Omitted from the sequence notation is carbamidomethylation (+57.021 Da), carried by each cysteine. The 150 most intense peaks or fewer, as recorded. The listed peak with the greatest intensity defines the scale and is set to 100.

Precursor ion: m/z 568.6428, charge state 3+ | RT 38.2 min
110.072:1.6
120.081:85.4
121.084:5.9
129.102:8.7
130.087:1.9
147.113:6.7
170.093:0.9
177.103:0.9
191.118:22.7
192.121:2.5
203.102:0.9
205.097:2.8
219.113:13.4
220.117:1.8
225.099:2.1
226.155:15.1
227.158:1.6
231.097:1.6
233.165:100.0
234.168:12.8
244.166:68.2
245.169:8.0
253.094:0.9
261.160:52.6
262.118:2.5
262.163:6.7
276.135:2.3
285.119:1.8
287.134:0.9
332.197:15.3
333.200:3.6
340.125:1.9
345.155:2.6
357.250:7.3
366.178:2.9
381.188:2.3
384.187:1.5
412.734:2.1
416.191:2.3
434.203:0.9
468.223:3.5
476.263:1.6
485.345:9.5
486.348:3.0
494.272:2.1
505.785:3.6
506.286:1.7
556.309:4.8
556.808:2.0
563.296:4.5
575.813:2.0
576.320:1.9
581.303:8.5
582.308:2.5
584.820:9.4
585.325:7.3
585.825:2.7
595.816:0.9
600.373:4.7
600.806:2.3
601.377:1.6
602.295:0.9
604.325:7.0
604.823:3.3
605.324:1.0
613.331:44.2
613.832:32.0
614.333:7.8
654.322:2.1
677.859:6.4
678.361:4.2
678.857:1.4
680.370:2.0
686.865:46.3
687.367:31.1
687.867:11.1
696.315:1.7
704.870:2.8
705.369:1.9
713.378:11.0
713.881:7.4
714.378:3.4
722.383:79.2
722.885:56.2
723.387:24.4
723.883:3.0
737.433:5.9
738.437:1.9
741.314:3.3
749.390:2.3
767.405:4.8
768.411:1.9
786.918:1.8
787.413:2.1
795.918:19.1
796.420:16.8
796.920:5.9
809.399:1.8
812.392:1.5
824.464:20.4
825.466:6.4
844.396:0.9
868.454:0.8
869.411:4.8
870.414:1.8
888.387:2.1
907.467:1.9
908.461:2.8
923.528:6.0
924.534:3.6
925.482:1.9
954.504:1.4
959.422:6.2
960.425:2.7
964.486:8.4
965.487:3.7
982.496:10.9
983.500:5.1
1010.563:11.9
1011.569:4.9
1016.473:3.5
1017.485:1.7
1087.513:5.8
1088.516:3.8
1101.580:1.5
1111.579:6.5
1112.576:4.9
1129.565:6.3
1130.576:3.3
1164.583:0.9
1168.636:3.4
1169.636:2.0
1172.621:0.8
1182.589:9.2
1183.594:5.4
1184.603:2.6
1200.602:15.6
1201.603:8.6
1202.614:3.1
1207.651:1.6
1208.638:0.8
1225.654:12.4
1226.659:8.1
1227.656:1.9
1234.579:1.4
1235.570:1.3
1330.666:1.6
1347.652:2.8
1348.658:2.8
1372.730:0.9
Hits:
- LFAFGGTSVSHDKLPK [confident, 99%]
Mods: none; Formula: C79H122N20O22; Calculated mass: 1702.9043 Da; Mass error: +1.4 ppm; Order not shown by the fragments: none
Matched peaks:
  110.07 imm. H
  120.08 imm. F
  121.08 imm. F 13C
  129.10 y1-H2O+
  130.09 y1-NH3+
  147.11 y1+
  177.10 internal FG-CO
  191.12 internal FA-CO
  192.12 internal FA-CO 13C
  205.10 internal FG
  219.11 internal FA
  220.12 internal FA 13C
  225.10 internal SH
  226.16 y2-H2O+
  227.16 y2-H2O+ 13C
  233.17 a2+
  234.17 a2+ 13C
  244.17 y2+
  245.17 y2+ 13C
  253.09 internal HD
  261.16 b2+
  262.12 internal FGG
  262.16 b2+ 13C
  276.14 internal AFG
  332.20 b3+
  333.20 b3+ 13C
  340.13 internal SHD
  357.25 y3+
  381.19 internal HDK
  412.73 y7++
  468.22 internal SHDK
  485.35 y4+
  486.35 y4+ 13C
  494.27 internal HDKL
  505.79 y9++
  506.29 y9++ 13C
  556.31 y10++
  556.81 y10++ 13C
  575.81 y11-H2O++
  576.32 y11-H2O++ 13C
  584.82 y11++
  585.33 y11++ 13C
  585.83 y11++ 13C2
  600.37 y5+
  601.38 y5+ 13C
  604.33 y12-H2O++
  604.82 y12-H2O++ 13C
  605.32 y12-H2O++ 13C2
  613.33 y12++
  613.83 y12++ 13C
  614.33 y12++ 13C2
  677.86 y13-H2O++
  678.36 y13-H2O++ 13C
  678.86 y13-H2O++ 13C2
  686.87 y13++
  687.37 y13++ 13C
  687.87 y13++ 13C2
  713.38 y14-H2O++
  713.88 y14-H2O++ 13C
  714.38 y14-H2O++ 13C2
  722.38 y14++
  722.89 y14++ 13C
  723.39 y14++ 13C2
  723.88 y14++ 13C3
  737.43 y6+
  738.44 y6+ 13C
  786.92 y15-H2O++
  787.41 y15-H2O++ 13C
  795.92 y15++
  796.42 y15++ 13C
  796.92 y15++ 13C2
  824.46 y7+
  825.47 y7+ 13C
  923.53 y8+
  924.53 y8+ 13C
  1010.56 y9+
  1011.57 y9+ 13C
  1168.64 y11+
  1169.64 y11+ 13C
  1207.65 y12-H2O+
  1208.64 y12-NH3+
  1225.65 y12+
  1226.66 y12+ 13C
  1227.66 y12+ 13C2
  1372.73 y13+

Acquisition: The sample is from Homo sapiens. Enzyme used for proteolysis: trypsin. The technique used to fragment the peptides was HCD.